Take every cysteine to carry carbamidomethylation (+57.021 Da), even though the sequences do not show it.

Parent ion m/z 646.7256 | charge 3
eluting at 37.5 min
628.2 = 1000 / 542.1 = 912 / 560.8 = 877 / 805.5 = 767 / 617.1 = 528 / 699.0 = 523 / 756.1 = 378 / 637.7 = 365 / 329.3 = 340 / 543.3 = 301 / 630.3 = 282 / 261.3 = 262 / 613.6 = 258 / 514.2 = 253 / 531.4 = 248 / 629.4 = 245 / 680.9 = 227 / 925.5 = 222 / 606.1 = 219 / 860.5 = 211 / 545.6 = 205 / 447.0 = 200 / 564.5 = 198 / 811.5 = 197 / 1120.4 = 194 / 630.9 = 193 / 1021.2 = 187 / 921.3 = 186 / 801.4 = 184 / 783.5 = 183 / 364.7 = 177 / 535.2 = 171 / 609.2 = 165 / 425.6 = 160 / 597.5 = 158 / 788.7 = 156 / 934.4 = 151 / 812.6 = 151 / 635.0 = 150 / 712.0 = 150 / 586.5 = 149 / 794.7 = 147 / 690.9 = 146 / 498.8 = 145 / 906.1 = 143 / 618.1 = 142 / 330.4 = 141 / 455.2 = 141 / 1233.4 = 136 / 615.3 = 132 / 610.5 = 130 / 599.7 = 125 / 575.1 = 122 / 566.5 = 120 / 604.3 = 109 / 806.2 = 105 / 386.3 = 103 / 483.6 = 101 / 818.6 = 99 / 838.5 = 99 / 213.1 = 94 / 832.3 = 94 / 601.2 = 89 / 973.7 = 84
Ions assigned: 329.3 y_3, 542.1 y_5, 564.5 y_10 2+, 213.1 b_2, 811.5 b_8, 1120.4 b_11, 560.8 b_11 2+, 617.1 b_12 2+, 699.0 b_13 2+, 756.1 b_14 2+, 805.5 b_15 2+, 801.4 y_7-NH3, 783.5 a_8, 543.3 y_5 iso1
Ranking:
1. VIANSVKVPIVLYNVPGR (confidence 99%)
Intensity explained: 38%
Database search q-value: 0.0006
Species: Trichococcus patagoniensis
Neutral mass: 1937.155 Da
Residues whose order the peaks leave open: V1-I2, A3-V8, P9-V11, P16-R18

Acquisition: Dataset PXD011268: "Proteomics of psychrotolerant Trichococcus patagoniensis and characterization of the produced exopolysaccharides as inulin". Sampled organism(s): Trichococcus patagoniensis. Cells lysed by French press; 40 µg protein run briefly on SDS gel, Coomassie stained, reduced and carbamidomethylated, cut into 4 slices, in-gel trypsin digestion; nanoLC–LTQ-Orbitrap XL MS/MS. Sample details: strain: DSM 18806T; material: cells; treatment: growth at 30 °C; extract: French press lysate, in-gel tryptic digest; fraction: gel slice c. Digested with trypsin. Fragmentation type: CID. MS2 resolution: low (0.5 m/z tolerance).